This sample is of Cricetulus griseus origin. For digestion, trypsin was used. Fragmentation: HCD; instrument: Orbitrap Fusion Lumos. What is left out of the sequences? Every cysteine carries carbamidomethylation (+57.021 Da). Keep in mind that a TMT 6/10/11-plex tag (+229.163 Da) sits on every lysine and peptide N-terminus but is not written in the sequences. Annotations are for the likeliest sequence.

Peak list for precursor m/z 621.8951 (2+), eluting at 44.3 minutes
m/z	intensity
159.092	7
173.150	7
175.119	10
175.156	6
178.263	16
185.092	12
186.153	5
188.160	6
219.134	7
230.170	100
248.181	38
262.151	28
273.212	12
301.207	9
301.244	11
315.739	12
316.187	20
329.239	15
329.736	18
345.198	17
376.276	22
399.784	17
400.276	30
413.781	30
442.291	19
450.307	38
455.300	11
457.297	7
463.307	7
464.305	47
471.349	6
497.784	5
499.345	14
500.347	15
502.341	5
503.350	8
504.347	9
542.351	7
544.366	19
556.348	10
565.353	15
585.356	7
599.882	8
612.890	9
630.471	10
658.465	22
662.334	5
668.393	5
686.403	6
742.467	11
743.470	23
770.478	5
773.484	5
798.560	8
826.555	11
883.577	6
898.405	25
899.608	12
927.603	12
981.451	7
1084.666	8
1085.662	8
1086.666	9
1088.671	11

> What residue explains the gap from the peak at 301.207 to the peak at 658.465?
The gap amounts to 357.258; the matching residue is lysine (K) with a TMT 6/10/11-plex tag at residue mass 357.258.

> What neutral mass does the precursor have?
First m/z − 1.00728, then × 2: 1241.776 Da.

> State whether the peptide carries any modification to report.
No modifications to list.

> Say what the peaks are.
ion	m/z
y2	219.134
tag ion	230.170
a1	273.212
b1	301.207
y3	316.187
b4(2+)	413.781
b5-H2O(2+)	455.300
b5(2+)	464.305
b7(2+)	556.348
p-H2O(2+)	612.890
a2	630.471
b2	658.465
a4	798.560
b4	826.555
a5	899.608
b5	927.603

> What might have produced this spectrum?
AKPATPSL - 0.98